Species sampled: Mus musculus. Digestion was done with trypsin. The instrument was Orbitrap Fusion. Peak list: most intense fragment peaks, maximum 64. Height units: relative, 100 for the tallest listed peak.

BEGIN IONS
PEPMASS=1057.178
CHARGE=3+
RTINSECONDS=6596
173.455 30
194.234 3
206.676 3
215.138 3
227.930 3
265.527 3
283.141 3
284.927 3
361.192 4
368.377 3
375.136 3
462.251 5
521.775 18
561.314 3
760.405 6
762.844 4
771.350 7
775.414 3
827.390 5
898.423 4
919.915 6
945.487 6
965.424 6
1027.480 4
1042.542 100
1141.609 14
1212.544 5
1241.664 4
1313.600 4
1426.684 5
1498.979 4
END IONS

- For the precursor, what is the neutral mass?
  Computed: 3168.512 Da. Method: (m/z − 1.00728) × 3.

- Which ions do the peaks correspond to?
  361.192: y2 +WR
462.251: y3 +T
561.314: y4 +V
760.405: y6 +AQ
945.487: y8 +GQ
1042.542: y9 +P
521.775: y9^2
1141.609: y10 +V
827.390: b8
898.423: b9 +A
1027.480: b10 +E
1212.544: b12 +GQ
1313.600: b13 +T
1426.684: b14 +L
771.350: b15^2 +D
965.424: b18^2 +LNC[Carboxymethyl]
762.844: b15-NH3^2
215.138: a2
283.141: internal-PGQ
375.136: internal-NC[Carboxymethyl]V

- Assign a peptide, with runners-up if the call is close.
  IESSSSHVAEGQTLDLNC[Carboxymethyl]VVPGQAQVTWR (confidence 0.99)

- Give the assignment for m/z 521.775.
  m/z 521.775: y9^2, the last 9 residues (PGQAQVTWR), charge 2+.

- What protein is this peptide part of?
  Basement membrane-specific heparan sulfate proteoglycan core protein (Hspg2, E9PZ16), residues 2155 to 2183.